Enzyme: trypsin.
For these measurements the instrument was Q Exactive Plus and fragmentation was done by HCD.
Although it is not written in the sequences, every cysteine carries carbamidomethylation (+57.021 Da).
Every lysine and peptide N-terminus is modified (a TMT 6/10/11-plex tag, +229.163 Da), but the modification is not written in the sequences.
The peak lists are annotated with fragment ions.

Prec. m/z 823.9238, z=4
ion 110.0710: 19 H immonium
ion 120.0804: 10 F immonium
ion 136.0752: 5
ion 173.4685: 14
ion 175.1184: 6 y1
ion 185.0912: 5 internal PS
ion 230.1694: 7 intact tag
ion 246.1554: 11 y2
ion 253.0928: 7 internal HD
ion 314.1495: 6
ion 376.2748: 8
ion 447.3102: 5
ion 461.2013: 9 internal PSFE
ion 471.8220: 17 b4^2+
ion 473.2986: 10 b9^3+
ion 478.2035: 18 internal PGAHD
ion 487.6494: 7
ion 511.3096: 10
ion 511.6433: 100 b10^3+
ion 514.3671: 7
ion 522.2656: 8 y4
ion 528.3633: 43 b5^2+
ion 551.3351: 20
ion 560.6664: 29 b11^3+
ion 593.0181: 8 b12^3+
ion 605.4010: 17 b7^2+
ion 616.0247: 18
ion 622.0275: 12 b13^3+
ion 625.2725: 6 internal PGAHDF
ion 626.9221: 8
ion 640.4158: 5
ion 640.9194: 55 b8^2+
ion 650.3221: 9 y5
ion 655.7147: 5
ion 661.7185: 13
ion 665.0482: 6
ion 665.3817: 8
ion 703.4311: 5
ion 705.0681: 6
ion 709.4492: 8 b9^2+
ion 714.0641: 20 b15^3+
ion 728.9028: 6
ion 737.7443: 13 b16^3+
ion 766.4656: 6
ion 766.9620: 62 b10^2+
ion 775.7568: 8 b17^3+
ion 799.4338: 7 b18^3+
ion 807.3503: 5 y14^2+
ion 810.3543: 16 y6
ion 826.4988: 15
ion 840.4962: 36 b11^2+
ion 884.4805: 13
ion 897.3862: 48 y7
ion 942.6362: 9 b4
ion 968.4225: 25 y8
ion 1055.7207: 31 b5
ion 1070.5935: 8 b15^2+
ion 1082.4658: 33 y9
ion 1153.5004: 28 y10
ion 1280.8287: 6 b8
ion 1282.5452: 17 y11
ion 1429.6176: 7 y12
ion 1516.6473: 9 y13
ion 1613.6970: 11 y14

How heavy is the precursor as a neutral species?
3291.666 Da, calculated as (m/z − 1.00728) × 4.

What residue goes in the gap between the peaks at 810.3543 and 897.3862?
The match is serine (S): gap 87.0319, residue mass 87.0320.

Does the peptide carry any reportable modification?
No, none.

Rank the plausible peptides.
LKELIPGAHDFPSFEANASCQFEAR
How sure: almost certain, 99%

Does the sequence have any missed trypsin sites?
1, after K2.